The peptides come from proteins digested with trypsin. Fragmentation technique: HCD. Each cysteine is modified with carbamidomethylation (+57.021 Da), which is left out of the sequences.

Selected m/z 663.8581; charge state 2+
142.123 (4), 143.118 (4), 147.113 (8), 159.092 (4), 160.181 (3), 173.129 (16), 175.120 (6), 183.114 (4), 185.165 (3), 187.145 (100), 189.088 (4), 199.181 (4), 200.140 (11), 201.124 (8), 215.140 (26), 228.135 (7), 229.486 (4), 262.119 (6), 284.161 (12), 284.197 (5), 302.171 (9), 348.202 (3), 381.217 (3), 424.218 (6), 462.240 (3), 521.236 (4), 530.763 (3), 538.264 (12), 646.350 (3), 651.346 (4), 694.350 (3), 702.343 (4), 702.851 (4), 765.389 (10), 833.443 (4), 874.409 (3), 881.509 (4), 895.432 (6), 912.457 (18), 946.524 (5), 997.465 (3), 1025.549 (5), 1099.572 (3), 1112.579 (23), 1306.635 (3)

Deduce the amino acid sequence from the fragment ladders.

Neutral precursor mass: 1325.702 Da, from m/z 663.8581 at charge 2+.

Take water plus a proton (19.018) as the start and read the y series from the C-terminus:
y1 147.113: +128.095 = K
y3 424.218: +277.105 = a gap (could be N + Y, in either order)
y4 538.264: +114.046 = N
y5 651.346: +113.082 = L/I
y6 765.389: +114.043 = N
y7 912.457: +147.068 = F
y8 1025.549: +113.092 = L/I
y9 1112.579: +87.030 = S
Step from the last y ion to MH+: 214.13 = a gap (could be L/I + T, in either order)

b series, read from the N-terminus, starting from a proton (1.007):
b2 215.140: +214.133 = a gap (could be L/I + T, in either order)
b3 302.171: +87.031 = S

These steps get as far as (214.133 Da)SLFNLN(277.105 Da)K, leaving the gaps open. L = Leu or Ile.

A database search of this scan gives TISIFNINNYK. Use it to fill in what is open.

TI weighs 214.132, for the gap of 214.133.
NY weighs 277.106, for the gap of 277.105.
The whole peptide comes to 1325.698 Da, against 1325.702 measured.

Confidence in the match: almost certain
Assignments: 147.113 [y1], 173.129 [IS-CO internal], 183.114 [IS-H2O internal], 187.145 [a2], 200.140 [NI-CO internal], 201.124 [IS internal], 215.140 [b2], 228.135 [NI internal], 262.119 [FN internal], 284.161 [b3-H2O], 302.171 [b3], 424.218 [y3], 521.236 [y4-NH3], 538.264 [y4], 651.346 [y5], 765.389 [y6], 895.432 [y7-NH3], 912.457 [y7], 1025.549 [y8], 1112.579 [y9]